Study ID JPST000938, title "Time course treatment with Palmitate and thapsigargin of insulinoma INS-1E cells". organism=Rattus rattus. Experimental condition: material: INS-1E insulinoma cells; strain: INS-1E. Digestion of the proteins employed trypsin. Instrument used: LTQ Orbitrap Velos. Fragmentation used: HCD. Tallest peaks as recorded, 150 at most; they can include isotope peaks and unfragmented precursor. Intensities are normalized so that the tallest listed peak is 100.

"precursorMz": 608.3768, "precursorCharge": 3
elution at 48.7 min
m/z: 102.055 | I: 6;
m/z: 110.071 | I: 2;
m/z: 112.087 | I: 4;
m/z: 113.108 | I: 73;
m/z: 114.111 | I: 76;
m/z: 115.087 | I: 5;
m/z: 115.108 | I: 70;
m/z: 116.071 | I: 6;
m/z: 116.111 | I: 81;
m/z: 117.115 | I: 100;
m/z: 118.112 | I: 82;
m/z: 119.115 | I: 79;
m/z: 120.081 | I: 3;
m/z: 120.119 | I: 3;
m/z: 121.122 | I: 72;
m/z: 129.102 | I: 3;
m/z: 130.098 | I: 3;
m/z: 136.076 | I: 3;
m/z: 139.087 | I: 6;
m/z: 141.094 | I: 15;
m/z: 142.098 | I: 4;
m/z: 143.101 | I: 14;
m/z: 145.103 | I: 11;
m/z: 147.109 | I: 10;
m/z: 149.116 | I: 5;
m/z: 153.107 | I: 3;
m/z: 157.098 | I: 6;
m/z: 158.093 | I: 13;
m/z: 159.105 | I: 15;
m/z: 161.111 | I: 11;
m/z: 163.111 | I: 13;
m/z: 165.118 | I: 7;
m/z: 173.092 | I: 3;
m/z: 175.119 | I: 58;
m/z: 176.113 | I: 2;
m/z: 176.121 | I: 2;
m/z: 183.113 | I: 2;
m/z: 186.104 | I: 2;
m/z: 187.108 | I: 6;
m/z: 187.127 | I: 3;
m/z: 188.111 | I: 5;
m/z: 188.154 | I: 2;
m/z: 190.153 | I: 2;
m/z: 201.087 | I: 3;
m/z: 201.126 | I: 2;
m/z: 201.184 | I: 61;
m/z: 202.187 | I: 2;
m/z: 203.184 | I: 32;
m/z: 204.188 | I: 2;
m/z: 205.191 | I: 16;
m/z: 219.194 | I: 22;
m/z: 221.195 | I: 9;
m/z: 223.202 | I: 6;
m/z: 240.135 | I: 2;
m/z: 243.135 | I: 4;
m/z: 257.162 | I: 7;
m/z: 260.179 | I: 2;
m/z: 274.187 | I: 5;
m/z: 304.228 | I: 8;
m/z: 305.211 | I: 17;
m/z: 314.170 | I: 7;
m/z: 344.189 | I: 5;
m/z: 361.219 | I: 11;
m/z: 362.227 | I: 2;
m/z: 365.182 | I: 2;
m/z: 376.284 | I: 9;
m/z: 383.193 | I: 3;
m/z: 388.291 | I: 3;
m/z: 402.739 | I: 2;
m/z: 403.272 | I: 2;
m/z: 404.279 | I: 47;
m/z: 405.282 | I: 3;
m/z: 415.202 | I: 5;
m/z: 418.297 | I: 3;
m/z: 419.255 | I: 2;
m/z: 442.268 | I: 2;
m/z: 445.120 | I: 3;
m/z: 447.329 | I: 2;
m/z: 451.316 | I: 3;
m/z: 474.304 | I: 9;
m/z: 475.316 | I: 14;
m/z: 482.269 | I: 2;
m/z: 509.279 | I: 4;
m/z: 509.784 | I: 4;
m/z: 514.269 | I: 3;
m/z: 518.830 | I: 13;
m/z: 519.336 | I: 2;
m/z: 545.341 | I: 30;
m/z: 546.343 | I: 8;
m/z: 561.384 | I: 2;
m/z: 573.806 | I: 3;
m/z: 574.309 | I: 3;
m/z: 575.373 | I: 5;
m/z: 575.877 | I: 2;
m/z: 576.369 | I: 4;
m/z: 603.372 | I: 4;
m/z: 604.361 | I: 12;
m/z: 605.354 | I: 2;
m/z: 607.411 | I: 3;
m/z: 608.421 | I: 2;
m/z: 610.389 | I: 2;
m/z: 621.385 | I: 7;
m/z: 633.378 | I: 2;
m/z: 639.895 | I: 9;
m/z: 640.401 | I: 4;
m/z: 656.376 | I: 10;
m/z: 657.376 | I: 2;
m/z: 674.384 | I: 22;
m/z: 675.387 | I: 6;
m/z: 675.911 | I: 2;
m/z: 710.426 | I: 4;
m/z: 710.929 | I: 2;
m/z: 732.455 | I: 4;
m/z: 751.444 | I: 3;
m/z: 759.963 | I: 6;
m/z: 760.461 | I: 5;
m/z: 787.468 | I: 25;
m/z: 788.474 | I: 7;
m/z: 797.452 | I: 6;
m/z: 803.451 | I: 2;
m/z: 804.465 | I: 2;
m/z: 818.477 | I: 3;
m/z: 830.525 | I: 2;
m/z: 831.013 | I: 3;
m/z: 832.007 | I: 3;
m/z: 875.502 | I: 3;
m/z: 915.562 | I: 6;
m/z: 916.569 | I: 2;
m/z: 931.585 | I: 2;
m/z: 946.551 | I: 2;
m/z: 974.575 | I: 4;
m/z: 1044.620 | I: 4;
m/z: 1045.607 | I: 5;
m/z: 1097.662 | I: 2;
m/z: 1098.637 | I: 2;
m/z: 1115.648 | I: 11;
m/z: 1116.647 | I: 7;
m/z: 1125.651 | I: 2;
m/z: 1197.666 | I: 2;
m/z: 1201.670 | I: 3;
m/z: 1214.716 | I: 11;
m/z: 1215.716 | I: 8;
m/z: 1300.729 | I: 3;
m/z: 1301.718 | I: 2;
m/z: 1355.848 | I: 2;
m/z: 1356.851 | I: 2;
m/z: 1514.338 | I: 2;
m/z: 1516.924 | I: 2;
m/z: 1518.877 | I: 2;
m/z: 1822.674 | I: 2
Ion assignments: 175.119 y1+ +R; 274.187 y2+ +V; 361.219 y3+ +S; 474.304 y4+ +L; 545.341 y5+ +A; 674.384 y6+ +E; 787.468 y7+ +L; 610.389 y8++ +K[iTRAQ8plex]; 710.426 y10++ +AE; 404.279 b1+ +[iTRAQ8plex]-V; 475.316 b2+ +A; 604.361 b3+ +E; 518.830 b4++ +K[iTRAQ8plex]; 575.373 b5++ +L; 639.895 b6++ +E; 158.093 y1-NH3+; 257.162 y2-NH3+; 344.189 y3-NH3+; 656.376 y6-H2O+; 376.284 a1+; 447.329 a2+; 576.369 a3+; 314.170 LEA internal; 633.378 AEK[iTRAQ8plex] internal; 804.465 EK[iTRAQ8plex]LE internal; 102.055 imm E; 112.087 imm R-NH3; 305.211 intact tag; 113.108 tag reporter; 114.111 tag reporter; 115.108 tag reporter; 116.111 tag reporter; 117.115 tag reporter; 118.112 tag reporter; 119.115 tag reporter; 120.119 tag reporter; 121.122 tag reporter; 176.121 y1+ M+1; 362.227 y3+ M+1; 405.282 b1+ M+1; 519.336 b4++ M+1; 546.343 y5+ M+1; 575.877 b5++ M+1; 605.354 b3+ M+1; 640.401 b6++ M+1; 657.376 y6-H2O+ M+1; 675.387 y6+ M+1; 710.929 y10++ M+1; 788.474 y7+ M+1
Proposed peptide: [iTRAQ8plex]-VAEK[iTRAQ8plex]LEALSVR
Probability correct: 99%
Could also be: none
Modifications: an iTRAQ 8-plex tag on the N-terminus and an iTRAQ 8-plex tag on K4 | Explained intensity: 65% | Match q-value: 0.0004 | From protein: RAN binding protein 1 (Ranbp1, D4A2G9) | Residues: 195-205 | Observed mass: 1822.109 Da | Stretches of unproven order: none